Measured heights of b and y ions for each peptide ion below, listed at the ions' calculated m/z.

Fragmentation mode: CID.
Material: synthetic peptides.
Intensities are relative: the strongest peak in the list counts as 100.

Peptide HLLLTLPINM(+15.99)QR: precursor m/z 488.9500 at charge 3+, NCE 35
282.6316: 3 = y_4 2+
303.1775: 5 = y_2
339.1736: 2 = y_5 2+
346.2287: 6 = b_6 2+
364.2343: 1 = b_3
387.7000: 100 = y_6 2+
394.7551: 20 = b_7 2+
444.2420: 4 = y_7 2+
450.2129: 5 = y_3
451.2971: 9 = b_8 2+
477.3184: 6 = b_4
508.3186: 2 = b_9 2+
564.2559: 16 = y_4
578.3661: 11 = b_5
581.8363: 5 = b_10 2+
645.8655: 1 = b_11 2+
677.3399: 8 = y_5
691.4501: 53 = b_6
774.3927: 24 = y_6
788.5029: 1 = b_7

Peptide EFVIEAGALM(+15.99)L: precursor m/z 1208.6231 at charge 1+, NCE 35
376.1867: 3 = b_3
392.2214: 2 = y_3
489.2708: 3 = b_4
520.2800: 9 = y_5
591.3171: 38 = y_6
689.3505: 14 = b_6
720.3597: 25 = y_7
746.3719: 19 = b_7
817.4091: 87 = b_8
833.4437: 11 = y_8
930.4931: 97 = b_9
932.5121: 4 = y_9
1077.5286: 100 = b_10

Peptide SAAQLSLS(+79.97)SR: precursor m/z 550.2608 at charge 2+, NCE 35
159.0764: 2 = b_2
175.1190: 5 = y_1
230.1135: 11 = b_3
262.1510: 16 = y_2
358.1721: 19 = b_4
371.6784: 1 = y_6 2+
429.1494: 41 = y_3
435.7077: 21 = y_7 2+
471.2562: 100 = b_5
506.7448: 5 = y_9 2+
542.2334: 56 = y_4
558.2882: 6 = b_6
629.2654: 86 = y_5
671.3723: 13 = b_7
742.3495: 54 = y_6
838.3706: 3 = b_8
870.4081: 2 = y_7
925.4026: 1 = b_9
941.4452: 7 = y_8

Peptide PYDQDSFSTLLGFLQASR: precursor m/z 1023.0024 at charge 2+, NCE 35
333.1881: 4 = y_3
376.1503: 8 = b_3
461.2467: 12 = y_4
504.2089: 7 = b_4
574.3307: 25 = y_5
619.2358: 26 = b_5
670.3721: 1 = y_12 2+
706.2679: 4 = b_6
721.3992: 17 = y_6
778.4206: 100 = y_7
835.4308: 7 = y_15 2+
853.3363: 7 = b_7
891.5047: 55 = y_8
940.3683: 4 = b_8
1004.5887: 26 = y_9
1041.4160: 2 = b_9
1105.6365: 22 = y_10
1154.5000: 8 = b_10
1192.6685: 45 = y_11
1267.5841: 14 = b_11
1324.6056: 3 = b_12
1339.7368: 16 = y_12
1426.7689: 26 = y_13
1471.6740: 5 = b_13
1541.7958: 9 = y_14
1584.7581: 4 = b_14
1669.8544: 4 = y_15
1712.8167: 3 = b_15
1783.8538: 2 = b_16
1784.8813: 8 = y_16
1870.8857: 1 = b_17

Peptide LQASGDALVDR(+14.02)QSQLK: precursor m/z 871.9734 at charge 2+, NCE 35
260.1969: 6 = y_2
313.1870: 10 = b_3
388.2554: 3 = y_3
400.2191: 3 = b_4
457.2405: 4 = b_5
475.2875: 10 = y_4
550.8248: 1 = y_9 2+
570.8040: 3 = b_11 2+
572.2675: 23 = b_6
586.3433: 48 = y_10 2+
603.3461: 8 = y_5
634.8333: 6 = b_12 2+
643.3046: 7 = b_7
643.8568: 10 = y_11 2+
672.3675: 10 = y_12 2+
678.3493: 8 = b_13 2+
715.8835: 37 = y_13 2+
742.3786: 26 = b_14 2+
751.4021: 50 = y_14 2+
756.3887: 17 = b_8
773.4628: 98 = y_6
798.9207: 12 = b_15 2+
815.4314: 8 = y_15 2+
855.4570: 32 = b_9
888.4897: 34 = y_7
970.4840: 35 = b_10
987.5582: 32 = y_8
1100.6422: 21 = y_9
1140.6007: 11 = b_11
1171.6793: 100 = y_10
1268.6593: 14 = b_12
1286.7063: 10 = y_11
1343.7278: 11 = y_12
1355.6914: 14 = b_13
1430.7598: 10 = y_13
1483.7500: 22 = b_14
1501.7969: 21 = y_14
1596.8340: 8 = b_15

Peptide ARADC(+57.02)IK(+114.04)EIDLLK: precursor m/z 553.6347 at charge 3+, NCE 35
187.1441: 2 = y_3 2+
228.1455: 4 = b_2
244.6576: 3 = y_4 2+
260.1969: 8 = y_2
287.6237: 3 = b_5 2+
299.1826: 1 = b_3
344.1658: 3 = b_6 2+
373.2809: 27 = y_3
414.2096: 34 = b_4
465.2347: 57 = b_7 2+
486.7899: 67 = y_7 2+
488.3079: 32 = y_4
529.7560: 28 = b_8 2+
543.3319: 19 = y_8 2+
574.2402: 33 = b_5
586.2980: 10 = b_9 2+
601.3920: 39 = y_5
623.3472: 28 = y_9 2+
643.8115: 40 = b_10 2+
680.8607: 3 = y_10 2+
687.3243: 90 = b_6
700.3536: 27 = b_11 2+
716.3792: 8 = y_11 2+
730.4345: 100 = y_6
756.8956: 38 = b_12 2+
929.4622: 4 = b_7
972.5724: 22 = y_7
1058.5048: 1 = b_8

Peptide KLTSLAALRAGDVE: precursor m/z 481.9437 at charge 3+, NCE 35
148.0604: 5 = y_1
247.1288: 3 = y_2
343.2340: 2 = b_3
362.1558: 2 = y_3
399.7578: 2 = b_8 2+
415.7220: 1 = y_8 2+
490.2144: 4 = y_5
513.3269: 2 = b_10 2+
541.8376: 9 = b_11 2+
543.3501: 1 = b_5
599.3511: 13 = b_12 2+
614.3872: 2 = b_6
646.3155: 2 = y_6
648.8853: 100 = b_13 2+
685.4243: 2 = b_7
759.3995: 1 = y_7

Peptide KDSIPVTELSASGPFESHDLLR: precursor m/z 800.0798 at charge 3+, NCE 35
244.1292: 5 = b_2
258.6606: 1 = y_4 2+
271.1526: 1 = b_5 2+
288.2030: 6 = y_2
327.1901: 4 = y_5 2+
331.1612: 2 = b_3
371.2107: 5 = b_7 2+
401.2871: 9 = y_3
444.2453: 9 = b_4
492.2740: 4 = b_9 2+
508.7616: 7 = y_8 2+
516.3140: 7 = y_4
535.7900: 2 = b_10 2+
541.2980: 6 = b_5
557.2880: 18 = y_9 2+
571.3086: 7 = b_11 2+
585.7988: 19 = y_10 2+
614.8246: 5 = b_12 2+
629.3148: 15 = y_11 2+
640.3665: 7 = b_6
643.3353: 6 = b_13 2+
653.3729: 13 = y_5
664.8333: 23 = y_12 2+
691.8618: 14 = b_14 2+
708.3493: 9 = y_13 2+
740.4050: 43 = y_6
741.4141: 23 = b_7
765.3959: 26 = b_15 2+
829.4127: 13 = y_15 2+
869.4476: 14 = y_7
870.4567: 12 = b_8
873.4332: 4 = b_17 2+
879.9365: 17 = y_16 2+
929.4707: 8 = y_17 2+
941.9627: 8 = b_18 2+
977.9971: 100 = y_18 2+
983.5408: 10 = b_9
999.4762: 14 = b_19 2+
1016.5160: 8 = y_8
1034.5391: 7 = y_19 2+
1056.0182: 6 = b_20 2+
1070.5729: 12 = b_10
1078.0552: 9 = y_20 2+
1112.5602: 18 = b_21 2+
1113.5687: 31 = y_9
1135.5686: 42 = y_21 2+
1141.6100: 6 = b_11
1170.5902: 18 = y_10
1228.6420: 4 = b_12
1257.6222: 9 = y_11
1285.6635: 6 = b_13
1328.6593: 4 = y_12
1415.6914: 6 = y_13
1529.7845: 2 = b_15

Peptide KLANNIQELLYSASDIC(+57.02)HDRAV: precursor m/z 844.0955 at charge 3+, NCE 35
271.1583: 1 = b_5 2+
299.1588: 6 = y_5 2+
313.2234: 4 = b_3
345.2245: 23 = y_3
379.1741: 7 = y_6 2+
427.2664: 4 = b_4
435.7162: 30 = y_7 2+
456.2509: 9 = b_8 2+
460.2514: 22 = y_4
493.2296: 10 = y_8 2+
512.7929: 10 = b_9 2+
536.7457: 14 = y_9 2+
541.3093: 7 = b_5
569.3350: 16 = b_10 2+
572.2642: 17 = y_10 2+
597.3104: 42 = y_5
615.7802: 23 = y_11 2+
650.8666: 7 = b_11 2+
654.3933: 22 = b_6
694.3826: 13 = b_12 2+
697.3119: 43 = y_12 2+
729.9012: 22 = b_13 2+
753.8539: 26 = y_13 2+
757.3410: 100 = y_6
773.4172: 17 = b_14 2+
782.4519: 36 = b_7
810.3959: 22 = y_14 2+
830.9307: 17 = b_15 2+
870.4250: 45 = y_7
874.9172: 12 = y_15 2+
887.4727: 10 = b_16 2+
911.4945: 39 = b_8
938.9465: 22 = y_16 2+
967.4880: 10 = b_17 2+
985.4520: 48 = y_8
995.4886: 32 = y_17 2+
1024.5786: 49 = b_9
1036.0175: 12 = b_18 2+
1052.5100: 30 = y_18 2+
1072.4840: 85 = y_9
1093.5310: 46 = b_19 2+
1109.5315: 33 = y_19 2+
1137.6626: 62 = b_10
1143.5211: 52 = y_10
1145.0500: 65 = y_20 2+
1171.5815: 7 = b_20 2+
1201.5920: 72 = y_21 2+
1207.1001: 13 = b_21 2+
1230.5531: 59 = y_11
1300.7260: 16 = b_11
1387.7579: 4 = b_12
1393.6165: 36 = y_12
1458.7952: 6 = b_13
1506.7006: 9 = y_13
1545.8271: 1 = b_14
1660.8541: 9 = b_15

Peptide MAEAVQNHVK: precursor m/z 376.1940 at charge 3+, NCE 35
147.1128: 2 = y_1
203.0849: 12 = b_2
246.1812: 2 = y_2
313.1745: 2 = y_5 2+
332.1275: 2 = b_3
362.7086: 4 = y_6 2+
398.2272: 10 = y_7 2+
403.1646: 3 = b_4
462.7485: 41 = y_8 2+
490.7346: 2 = b_9 2+
497.2831: 5 = y_4
498.2671: 100 = y_9 2+
502.2330: 2 = b_5
625.3416: 5 = y_5
724.4100: 2 = y_6
795.4471: 1 = y_7